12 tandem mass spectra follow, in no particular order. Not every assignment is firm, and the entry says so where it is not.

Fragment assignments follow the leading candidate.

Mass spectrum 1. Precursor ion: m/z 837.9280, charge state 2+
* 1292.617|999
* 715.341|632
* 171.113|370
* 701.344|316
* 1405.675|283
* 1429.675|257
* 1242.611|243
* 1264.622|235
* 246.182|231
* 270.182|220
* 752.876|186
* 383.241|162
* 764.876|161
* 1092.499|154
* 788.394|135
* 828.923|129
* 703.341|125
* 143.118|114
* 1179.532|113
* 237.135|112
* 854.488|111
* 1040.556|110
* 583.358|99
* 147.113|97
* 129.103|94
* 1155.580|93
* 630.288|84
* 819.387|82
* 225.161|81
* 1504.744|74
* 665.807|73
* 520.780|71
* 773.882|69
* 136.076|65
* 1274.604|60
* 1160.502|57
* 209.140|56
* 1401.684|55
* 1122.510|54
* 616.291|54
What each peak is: y1-H2O (129.103) | immonium Y (136.076) | a2 (143.118) | y1 (147.113) | b2 (171.113) | int. HV-CO (209.140) | int. HV (237.135) | y2 (246.182) | b3 (270.182) | y3 (383.241) | y9²⁺ (520.780) | y5 (583.358) | y12²⁺ (703.341) | b13²⁺ (715.341) | y13²⁺ (752.876) | b14²⁺ (764.876) | y14²⁺ (788.394) | parent-H2O²⁺ (828.923) | y7 (854.488) | y9 (1040.556) | b10 (1092.499) | y10 (1155.580) | b11 (1179.532) | y11 (1242.611) | a12 (1264.622) | b12-H2O (1274.604) | b12 (1292.617) | a13 (1401.684) | y12 (1405.675) | b13 (1429.675) | y13 (1504.744)
Sequence: VAVYSDADRDSLHVK
ID confidence: 0.99
Precursor mass error: +2.5 ppm | Intensity explained: 87%

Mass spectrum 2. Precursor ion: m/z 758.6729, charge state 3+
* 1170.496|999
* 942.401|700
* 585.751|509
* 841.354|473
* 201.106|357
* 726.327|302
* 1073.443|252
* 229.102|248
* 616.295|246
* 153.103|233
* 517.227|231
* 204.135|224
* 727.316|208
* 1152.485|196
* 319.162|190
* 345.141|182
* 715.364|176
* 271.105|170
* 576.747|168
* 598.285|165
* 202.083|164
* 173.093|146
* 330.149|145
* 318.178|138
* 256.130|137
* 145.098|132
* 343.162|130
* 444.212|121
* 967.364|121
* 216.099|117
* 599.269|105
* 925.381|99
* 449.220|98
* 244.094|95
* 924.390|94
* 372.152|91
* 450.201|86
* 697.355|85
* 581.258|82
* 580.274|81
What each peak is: a2 (145.098) | b2 (173.093) | int. PM-CO (201.106) | int. SN (202.083) | y2 (204.135) | int. TN (216.099) | int. PM (229.102) | int. NE (244.094) | b3-H2O (256.130) | y3 (318.178) | int. TPM (330.149) | int. NEV (343.162) | int. TNE (345.141) | int. TNEV (444.212) | y4 (449.220) | b5 (517.227) | y11-H2O²⁺ (576.747) | y11²⁺ (585.751) | b6-H2O (598.285) | b6-NH3 (599.269) | b6 (616.295) | b7-H2O (697.355) | b7 (715.364) | y7 (726.327) | y8 (841.354) | y9-H2O (924.390) | y9-NH3 (925.381) | y9 (942.401) | y10 (1073.443) | y11-H2O (1152.485) | y11 (1170.496)
Sequence: ATTNEVVSNSTPMTN[+0.9840]GGYMNGK
ID confidence: 0.65
Other candidates: ATTNEVVSNSTPMTNGGYMN[+0.9840]GK [0.30]

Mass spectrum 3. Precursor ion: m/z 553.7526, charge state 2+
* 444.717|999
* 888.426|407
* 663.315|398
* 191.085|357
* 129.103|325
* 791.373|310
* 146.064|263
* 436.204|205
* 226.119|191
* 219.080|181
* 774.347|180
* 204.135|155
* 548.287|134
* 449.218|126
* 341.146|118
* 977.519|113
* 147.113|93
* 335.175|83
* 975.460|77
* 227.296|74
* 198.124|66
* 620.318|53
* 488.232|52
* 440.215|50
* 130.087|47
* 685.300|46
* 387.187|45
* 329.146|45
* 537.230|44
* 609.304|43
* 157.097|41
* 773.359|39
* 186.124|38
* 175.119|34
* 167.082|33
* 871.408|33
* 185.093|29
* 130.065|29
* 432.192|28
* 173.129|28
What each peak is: y1-H2O (129.103) | y1-NH3 (130.087) | y1 (147.113) | int. SP-CO (157.097) | int. SP-H2O (167.082) | int. SP (185.093) | y2-H2O (186.124) | a2 (191.085) | int. PQ-CO (198.124) | y2 (204.135) | b2 (219.080) | int. PQ (226.119) | int. DVN (329.146) | y3 (335.175) | int. PQD (341.146) | y7-H2O²⁺ (387.187) | y4-NH3 (432.192) | y8-NH3²⁺ (436.204) | int. PQDV (440.215) | y8²⁺ (444.717) | y4 (449.218) | y9²⁺ (488.232) | y5 (548.287) | y6 (663.315) | int. PQDVNM (685.300) | y7-H2O (773.359) | y7-NH3 (774.347) | y7 (791.373) | y8-NH3 (871.408) | y8 (888.426) | y9 (975.460)
Sequence: MSPQDVNMGK
ID confidence: 0.99
Precursor mass error: +0.9 ppm | Intensity explained: 88%

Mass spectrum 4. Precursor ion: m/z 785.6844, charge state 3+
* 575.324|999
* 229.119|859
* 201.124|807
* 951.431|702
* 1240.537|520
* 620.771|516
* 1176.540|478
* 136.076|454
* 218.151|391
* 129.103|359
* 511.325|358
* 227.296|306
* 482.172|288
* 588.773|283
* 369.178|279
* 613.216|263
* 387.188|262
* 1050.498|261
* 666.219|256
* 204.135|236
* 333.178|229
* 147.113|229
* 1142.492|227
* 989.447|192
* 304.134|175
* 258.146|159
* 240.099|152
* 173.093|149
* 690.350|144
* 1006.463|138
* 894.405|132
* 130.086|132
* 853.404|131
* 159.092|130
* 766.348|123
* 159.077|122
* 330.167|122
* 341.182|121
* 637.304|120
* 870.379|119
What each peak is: y1-H2O (129.103) | y1-NH3 (130.086) | immonium Y (136.076) | y1 (147.113) | int. TG (159.077) | a2 (201.124) | y2 (218.151) | b2 (229.119) | int. TGV (258.146) | b3 (330.167) | b4-H2O (369.178) | b4 (387.188) | y5-CH4SO (511.325) | y5 (575.324) | y10-CH4SO²⁺ (588.773) | y10²⁺ (620.771) | y6 (690.350) | y10-CH4SO (1176.540) | y10 (1240.537)
Sequence: VETGVEQGDTVSM[+31.9898]HYDPM[+15.9949]IAK
ID confidence: 0.35
Other candidates: something unlisted [0.65]

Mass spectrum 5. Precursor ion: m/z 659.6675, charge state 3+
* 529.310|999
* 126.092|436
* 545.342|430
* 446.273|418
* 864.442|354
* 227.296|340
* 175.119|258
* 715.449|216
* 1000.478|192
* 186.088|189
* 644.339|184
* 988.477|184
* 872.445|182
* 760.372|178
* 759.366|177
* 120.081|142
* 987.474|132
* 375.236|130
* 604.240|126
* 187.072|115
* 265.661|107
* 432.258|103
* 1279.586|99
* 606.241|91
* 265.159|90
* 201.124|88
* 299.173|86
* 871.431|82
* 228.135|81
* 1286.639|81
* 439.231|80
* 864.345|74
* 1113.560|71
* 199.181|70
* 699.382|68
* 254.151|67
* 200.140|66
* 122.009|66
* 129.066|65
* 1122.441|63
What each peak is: immonium F (120.081) | immonium K(ac)-NH3 (126.092) | y1 (175.119) | b2 (201.124) | y3 (375.236) | b4 (439.231) | y4 (446.273) | y5 (545.342) | b6 (699.382) | y6 (715.449) | y7 (864.442) | b8 (871.431) | b9 (1000.478) | b10 (1113.560)
Sequence: SLHTLFGDELC[+45.9877]K[+42.0106]VASLR
ID confidence: 0.90
Precursor mass error: -2.7 ppm | Intensity explained: 42% | Source protein: Albumin (ALB, P02769) | Taxon: Bos taurus

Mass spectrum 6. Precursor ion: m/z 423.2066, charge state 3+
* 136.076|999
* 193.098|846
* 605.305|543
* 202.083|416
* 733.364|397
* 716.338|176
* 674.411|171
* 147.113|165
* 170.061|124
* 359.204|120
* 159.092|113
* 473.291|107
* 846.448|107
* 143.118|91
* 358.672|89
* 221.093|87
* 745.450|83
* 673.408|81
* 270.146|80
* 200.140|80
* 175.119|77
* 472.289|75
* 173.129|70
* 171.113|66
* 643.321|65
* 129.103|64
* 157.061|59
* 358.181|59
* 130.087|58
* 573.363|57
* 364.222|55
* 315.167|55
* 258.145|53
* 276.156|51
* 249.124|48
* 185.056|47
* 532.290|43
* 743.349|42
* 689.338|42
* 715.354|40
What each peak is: immonium Y (136.076) | y1 (175.119) | a2 (193.098) | int. SN (202.083) | b2 (221.093) | int. SNI (315.167) | y6-H2O²⁺ (358.181) | y6-NH3²⁺ (358.672) | y3 (359.204) | y5 (605.305) | y6-H2O (715.354) | y6-NH3 (716.338) | y6 (733.364) | y7 (846.448)
Sequence: GYSNIQYT[-18.0106]PSR
ID confidence: 0.85
Other candidates: something unlisted [0.15]
Precursor mass error: -1.0 ppm | Intensity explained: 67%

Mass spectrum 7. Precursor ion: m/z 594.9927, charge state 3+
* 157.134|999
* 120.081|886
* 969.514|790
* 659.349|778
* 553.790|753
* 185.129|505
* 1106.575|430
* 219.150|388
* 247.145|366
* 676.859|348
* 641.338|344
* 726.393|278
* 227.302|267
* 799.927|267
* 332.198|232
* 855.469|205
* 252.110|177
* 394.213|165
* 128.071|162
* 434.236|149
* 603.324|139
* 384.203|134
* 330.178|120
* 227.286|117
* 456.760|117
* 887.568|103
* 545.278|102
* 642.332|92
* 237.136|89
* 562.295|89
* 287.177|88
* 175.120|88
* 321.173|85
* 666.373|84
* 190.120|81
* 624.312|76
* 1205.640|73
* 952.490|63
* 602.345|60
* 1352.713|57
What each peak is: immonium F (120.081) | a2 (157.134) | y1 (175.120) | b2 (185.129) | int. FV-CO (219.150) | int. VH (237.136) | int. FV (247.145) | int. HN (252.110) | y6-H2O²⁺ (321.173) | y6²⁺ (330.178) | b3 (332.198) | int. FVH (384.203) | int. FVF (394.213) | y4 (434.236) | y10²⁺ (553.790) | y5 (562.295) | y11²⁺ (603.324) | y6-H2O (641.338) | y6 (659.349) | b12-H2O²⁺ (666.373) | y12²⁺ (676.859) | y13²⁺ (726.393) | y14²⁺ (799.927) | y8 (855.469) | y9-NH3 (952.490) | y9 (969.514) | y10 (1106.575) | y11 (1205.640) | y12 (1352.713)
Sequence: ALFVFVHNT[-18.0106]LPQTASR
ID confidence: 0.90
Precursor mass error: -0.8 ppm | Intensity explained: 88%

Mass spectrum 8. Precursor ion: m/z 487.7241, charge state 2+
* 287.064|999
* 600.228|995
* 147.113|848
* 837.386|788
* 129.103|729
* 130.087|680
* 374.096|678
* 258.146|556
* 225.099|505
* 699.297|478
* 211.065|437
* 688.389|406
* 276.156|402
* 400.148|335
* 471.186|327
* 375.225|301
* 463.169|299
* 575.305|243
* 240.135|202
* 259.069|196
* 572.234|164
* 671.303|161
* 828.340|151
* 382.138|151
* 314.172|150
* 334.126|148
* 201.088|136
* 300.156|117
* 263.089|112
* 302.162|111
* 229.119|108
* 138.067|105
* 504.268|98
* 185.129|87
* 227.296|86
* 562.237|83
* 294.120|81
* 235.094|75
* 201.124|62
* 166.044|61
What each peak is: y1-H2O (129.103) | y1-NH3 (130.087) | y1 (147.113) | int. IA (185.129) | int. AE (201.088) | int. EV-CO (201.124) | int. EV (229.119) | int. C[+45.9877]I-CO (235.094) | y2-H2O (258.146) | a2 (259.069) | int. C[+45.9877]I (263.089) | y2 (276.156) | b2 (287.064) | int. AEV (300.156) | int. IAE (314.172) | int. C[+45.9877]IA (334.126) | y3 (375.225) | b3-H2O (382.138) | b3 (400.148) | int. C[+45.9877]IAE (463.169) | b4 (471.186) | y4 (504.268) | a5 (572.234) | y5 (575.305) | b5 (600.228) | a6 (671.303) | y6 (688.389) | b6 (699.297) | b7 (828.340) | y7 (837.386)
Sequence: HC[+45.9877]IAEVEK
ID confidence: 0.99
Precursor mass error: -2.5 ppm | Intensity explained: 81% | Source protein: Albumin (ALB, P02769) | Taxon: Bos taurus

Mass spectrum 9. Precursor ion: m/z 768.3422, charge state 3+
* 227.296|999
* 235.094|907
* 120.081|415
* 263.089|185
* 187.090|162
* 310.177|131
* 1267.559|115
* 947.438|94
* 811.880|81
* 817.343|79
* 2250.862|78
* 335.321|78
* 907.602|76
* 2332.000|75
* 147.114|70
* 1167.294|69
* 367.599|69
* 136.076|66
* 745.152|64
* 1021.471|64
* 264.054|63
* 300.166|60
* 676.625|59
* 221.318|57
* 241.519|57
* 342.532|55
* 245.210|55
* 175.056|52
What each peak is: immonium F (120.081) | immonium Y (136.076) | y1 (147.114) | a2 (235.094) | b2 (263.089) | y2 (310.177) | y13²⁺ (811.880) | y6 (817.343) | y16²⁺ (947.438) | y10 (1267.559)
Sequence: C[+45.9877]IFN[+0.9840]GVVQQHDVVC[+45.9877]MNLYK
ID confidence: 0.85
Other candidates: something unlisted [0.15]
Precursor mass error: -1.3 ppm | Intensity explained: 49%

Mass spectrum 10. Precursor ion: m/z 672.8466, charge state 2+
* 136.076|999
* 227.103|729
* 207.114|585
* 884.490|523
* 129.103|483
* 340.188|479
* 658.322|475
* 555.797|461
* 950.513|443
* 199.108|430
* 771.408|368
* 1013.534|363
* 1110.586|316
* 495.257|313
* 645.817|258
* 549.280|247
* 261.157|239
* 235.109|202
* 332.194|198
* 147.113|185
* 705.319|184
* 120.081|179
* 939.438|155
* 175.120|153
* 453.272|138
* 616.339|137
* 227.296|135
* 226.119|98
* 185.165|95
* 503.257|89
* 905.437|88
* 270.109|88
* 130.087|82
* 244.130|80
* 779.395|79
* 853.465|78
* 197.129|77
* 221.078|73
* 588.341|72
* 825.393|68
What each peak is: y1-H2O (129.103) | y1-NH3 (130.087) | immonium Y (136.076) | y1 (147.113) | int. PE-CO (199.108) | a2 (207.114) | int. PE (227.103) | b2 (235.109) | y2-NH3 (244.130) | y2 (261.157) | y3 (332.194) | int. PEL (340.188) | int. PELL (453.272) | y4 (495.257) | y9²⁺ (555.797) | int. PELLY (616.339) | y5 (658.322) | y6 (771.408) | int. PELLYY (779.395) | y7 (884.490) | y8 (1013.534) | y9 (1110.586)
Sequence: YAPELLYYANK
ID confidence: 0.99
Precursor mass error: +1.9 ppm | Intensity explained: 75% | Source protein: Albumin (ALB, P02769) | Taxon: Bos taurus

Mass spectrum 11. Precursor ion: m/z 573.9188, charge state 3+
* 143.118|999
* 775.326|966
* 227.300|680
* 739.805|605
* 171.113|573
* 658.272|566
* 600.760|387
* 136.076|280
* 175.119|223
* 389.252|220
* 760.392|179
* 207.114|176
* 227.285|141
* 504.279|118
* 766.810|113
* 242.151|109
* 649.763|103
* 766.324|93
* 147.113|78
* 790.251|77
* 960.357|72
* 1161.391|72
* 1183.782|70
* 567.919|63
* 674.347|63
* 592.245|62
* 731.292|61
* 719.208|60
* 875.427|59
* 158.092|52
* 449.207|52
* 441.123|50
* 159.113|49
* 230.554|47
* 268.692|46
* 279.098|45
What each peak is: immonium Y (136.076) | a2 (143.118) | y1-NH3 (158.092) | b2 (171.113) | y1 (175.119) | b3 (242.151) | int. YD (279.098) | y3 (389.252) | int. DTSD[+21.9819] (441.123) | y4 (504.279) | parent-H2O³⁺ (567.919) | y10-NH3²⁺ (592.245) | y10²⁺ (600.760) | y11-NH3²⁺ (649.763) | y11²⁺ (658.272) | y12-NH3²⁺ (731.292) | y12²⁺ (739.805) | y6 (760.392) | y13-H2O²⁺ (766.324) | y13-NH3²⁺ (766.810) | y13²⁺ (775.326) | y7 (875.427) | b9 (960.357)
Sequence: GLAYDTSDDQQDITR and a sodium ion in place of a proton (+21.982 Da), position not fixed by the fragments
ID confidence: 0.90

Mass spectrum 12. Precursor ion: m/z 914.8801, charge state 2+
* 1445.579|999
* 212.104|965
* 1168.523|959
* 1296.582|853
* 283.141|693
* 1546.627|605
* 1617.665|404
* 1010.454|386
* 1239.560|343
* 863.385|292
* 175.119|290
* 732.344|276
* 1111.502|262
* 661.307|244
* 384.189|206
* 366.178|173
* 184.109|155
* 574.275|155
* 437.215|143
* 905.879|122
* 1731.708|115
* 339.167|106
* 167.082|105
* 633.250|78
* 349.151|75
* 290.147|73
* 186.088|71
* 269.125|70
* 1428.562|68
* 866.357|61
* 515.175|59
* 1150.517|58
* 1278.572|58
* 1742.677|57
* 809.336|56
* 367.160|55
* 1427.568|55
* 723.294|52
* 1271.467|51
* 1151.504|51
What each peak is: y1 (175.119) | a2 (184.109) | int. NA (186.088) | b2 (212.104) | b3 (283.141) | y2 (290.147) | b4-H2O (366.178) | b4-NH3 (367.160) | b4 (384.189) | y3 (437.215) | b5-H2O (515.175) | y4 (574.275) | y5 (661.307) | y13²⁺ (723.294) | y6 (732.344) | y15²⁺ (809.336) | y7 (863.385) | y16²⁺ (866.357) | parent-H2O²⁺ (905.879) | y8 (1010.454) | y9 (1111.502) | y10-H2O (1150.517) | y10-NH3 (1151.504) | y10 (1168.523) | y11 (1239.560) | y12-H2O (1278.572) | y12 (1296.582) | y13-H2O (1427.568) | y13-NH3 (1428.562) | y13 (1445.579) | y14 (1546.627) | y15 (1617.665) | y16 (1731.708)
Sequence: PNATC[+45.9877]GAGTFMASHFDR
ID confidence: 0.99
Precursor mass error: -1.9 ppm | Intensity explained: 95%

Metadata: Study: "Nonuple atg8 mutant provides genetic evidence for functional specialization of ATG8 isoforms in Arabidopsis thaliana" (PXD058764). The origin of the sample is Arabidopsis thaliana. Sample conditions: strain: Col-0; material: seedlings, 7-day-old; extract: streptavidin pull-down of biotinylated proteins, on-bead trypsin digest. The enzyme used for digestion was trypsin. Instrument and fragmentation method: Orbitrap Exploris 480, HCD.